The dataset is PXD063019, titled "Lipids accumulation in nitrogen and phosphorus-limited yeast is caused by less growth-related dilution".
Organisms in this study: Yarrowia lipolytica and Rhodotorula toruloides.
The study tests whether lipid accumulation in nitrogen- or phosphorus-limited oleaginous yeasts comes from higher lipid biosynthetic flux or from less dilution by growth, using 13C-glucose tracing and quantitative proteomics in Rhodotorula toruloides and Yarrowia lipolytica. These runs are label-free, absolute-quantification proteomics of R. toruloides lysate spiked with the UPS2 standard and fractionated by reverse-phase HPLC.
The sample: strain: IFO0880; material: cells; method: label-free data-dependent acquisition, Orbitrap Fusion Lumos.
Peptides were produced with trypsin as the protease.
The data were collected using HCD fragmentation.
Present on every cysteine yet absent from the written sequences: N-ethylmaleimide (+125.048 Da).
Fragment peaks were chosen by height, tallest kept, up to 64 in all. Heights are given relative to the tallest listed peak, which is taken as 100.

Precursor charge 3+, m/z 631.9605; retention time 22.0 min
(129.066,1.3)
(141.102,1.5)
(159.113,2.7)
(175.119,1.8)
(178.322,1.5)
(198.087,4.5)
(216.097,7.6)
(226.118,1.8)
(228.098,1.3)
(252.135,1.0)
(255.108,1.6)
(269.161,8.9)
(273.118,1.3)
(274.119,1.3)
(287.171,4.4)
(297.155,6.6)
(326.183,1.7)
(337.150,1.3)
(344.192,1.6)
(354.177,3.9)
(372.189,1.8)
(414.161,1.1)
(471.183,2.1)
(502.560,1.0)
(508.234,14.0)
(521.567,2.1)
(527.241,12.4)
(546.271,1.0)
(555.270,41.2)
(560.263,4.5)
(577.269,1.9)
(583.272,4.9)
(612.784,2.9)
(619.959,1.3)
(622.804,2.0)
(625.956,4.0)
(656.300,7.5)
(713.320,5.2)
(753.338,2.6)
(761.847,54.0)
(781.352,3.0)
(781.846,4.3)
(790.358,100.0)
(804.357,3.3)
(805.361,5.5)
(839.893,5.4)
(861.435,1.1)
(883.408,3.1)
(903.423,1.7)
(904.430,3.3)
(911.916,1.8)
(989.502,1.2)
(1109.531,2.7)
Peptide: AGSVGPNSDPTYGEGSSRR (0.99)
Calculated mass: 1892.8613 Da
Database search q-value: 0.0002
Fragment annotation: 175.119 [y1 +R], 1109.531 [y10], 555.270 [y10^2], 612.784 [y11^2 +D], 656.300 [y12^2 +S], 713.320 [y13^2 +N], 761.847 [y14^2 +P], 790.358 [y15^2 +G], 839.893 [y16^2 +V], 560.263 [y16^3], 883.408 [y17^2 +S], 911.916 [y18^2 +G], 129.066 [b2 +AG], 216.097 [b3 +S], 372.189 [b5 +VG], 753.338 [y14-NH3^2], 781.352 [y15-H2O^2], 781.846 [y15-NH3^2], 198.087 [b3-H2O], 297.155 [b4-H2O], 354.177 [b5-H2O], 344.192 [a5], 625.956 [p-H2O^3], 414.161 [internal PNSD]